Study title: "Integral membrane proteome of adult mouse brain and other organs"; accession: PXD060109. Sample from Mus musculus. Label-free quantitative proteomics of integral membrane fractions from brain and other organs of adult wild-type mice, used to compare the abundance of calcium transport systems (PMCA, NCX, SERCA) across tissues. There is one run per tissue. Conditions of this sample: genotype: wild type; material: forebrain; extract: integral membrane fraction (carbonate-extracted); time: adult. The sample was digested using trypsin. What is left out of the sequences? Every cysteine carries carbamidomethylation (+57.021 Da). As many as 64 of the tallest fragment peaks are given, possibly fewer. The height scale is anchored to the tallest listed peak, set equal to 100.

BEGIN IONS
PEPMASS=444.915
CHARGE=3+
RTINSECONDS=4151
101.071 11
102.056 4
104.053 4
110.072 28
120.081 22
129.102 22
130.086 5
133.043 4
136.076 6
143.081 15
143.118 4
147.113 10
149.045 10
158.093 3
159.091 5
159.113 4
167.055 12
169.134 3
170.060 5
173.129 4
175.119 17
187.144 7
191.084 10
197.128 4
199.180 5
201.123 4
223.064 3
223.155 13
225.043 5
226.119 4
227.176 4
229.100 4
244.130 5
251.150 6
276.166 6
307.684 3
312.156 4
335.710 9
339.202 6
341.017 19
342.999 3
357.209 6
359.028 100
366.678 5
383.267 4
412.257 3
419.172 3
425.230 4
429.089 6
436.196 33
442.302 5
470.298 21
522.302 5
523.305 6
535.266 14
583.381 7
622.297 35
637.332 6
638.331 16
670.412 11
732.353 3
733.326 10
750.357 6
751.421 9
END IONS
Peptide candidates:
- DKLILQSVCTR (confidence 99%)
Mods: only the fixed ones; Elemental formula: C56H101N17O18S; Bond coverage: 9 of 10; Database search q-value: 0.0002; Protein match: Integrin beta-8 (Itgb8, Q0VBD0); Protein's organism: Mus musculus
Fragment annotation:
| m/z | ion |
|---|---|
| 175.119 | y1 |
| 276.166 | y2 |
| 436.196 | y3 |
| 535.266 | y4 |
| 622.297 | y5 |
| 750.357 | y6 |
| 244.130 | b2 |
| 357.209 | b3 |
| 470.298 | b4 |
| 583.381 | b5 |
| 158.093 | y1-17 |
| 419.172 | y3-17 |
| 732.353 | y6-18 |
| 733.326 | y6-17 |
| 366.678 | y6-18(2+) |
| 226.119 | b2-18 |
| 339.202 | b3-18 |
| 442.302 | a4 |
| 101.071 | immonium Q |
| 133.043 | immonium C(cam) |